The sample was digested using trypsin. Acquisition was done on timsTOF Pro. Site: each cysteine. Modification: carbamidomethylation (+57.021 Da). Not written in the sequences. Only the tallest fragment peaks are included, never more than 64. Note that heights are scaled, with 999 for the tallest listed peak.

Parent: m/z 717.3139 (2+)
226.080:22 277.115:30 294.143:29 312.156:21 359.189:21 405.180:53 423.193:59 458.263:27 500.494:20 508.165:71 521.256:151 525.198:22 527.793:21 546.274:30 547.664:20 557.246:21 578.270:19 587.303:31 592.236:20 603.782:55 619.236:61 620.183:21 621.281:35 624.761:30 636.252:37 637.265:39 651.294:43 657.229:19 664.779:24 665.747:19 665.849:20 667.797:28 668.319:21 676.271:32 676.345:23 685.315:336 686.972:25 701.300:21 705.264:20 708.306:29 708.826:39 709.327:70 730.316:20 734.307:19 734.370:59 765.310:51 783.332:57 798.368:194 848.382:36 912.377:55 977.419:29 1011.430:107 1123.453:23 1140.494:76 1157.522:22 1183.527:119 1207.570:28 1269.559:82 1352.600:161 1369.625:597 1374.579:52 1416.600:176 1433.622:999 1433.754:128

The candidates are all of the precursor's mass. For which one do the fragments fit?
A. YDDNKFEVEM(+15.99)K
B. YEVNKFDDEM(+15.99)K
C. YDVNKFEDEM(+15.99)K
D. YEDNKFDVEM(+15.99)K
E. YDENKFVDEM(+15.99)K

YDDNKFEVEM(+15.99)K, labeled A.

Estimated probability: 99%
Peak annotations:
- y2, 294.143
- y3-CH4SO, 359.189
- y3-H2O, 405.180
- y3, 423.193
- b4, 508.165
- y9-CH4SO^2+, 546.274
- y9^2+, 578.270
- y5-CH4SO, 587.303
- b5-NH3, 619.236
- b5, 636.252
- y5, 651.294
- parent-CH4SO^2+, 685.315
- parent-H2O^2+, 708.306
- y6-CH4SO, 734.370
- b6-H2O, 765.310
- b6, 783.332
- y6, 798.368
- b7, 912.377
- b8, 1011.430
- b9-NH3, 1123.453
- b9, 1140.494
- parent, 1433.622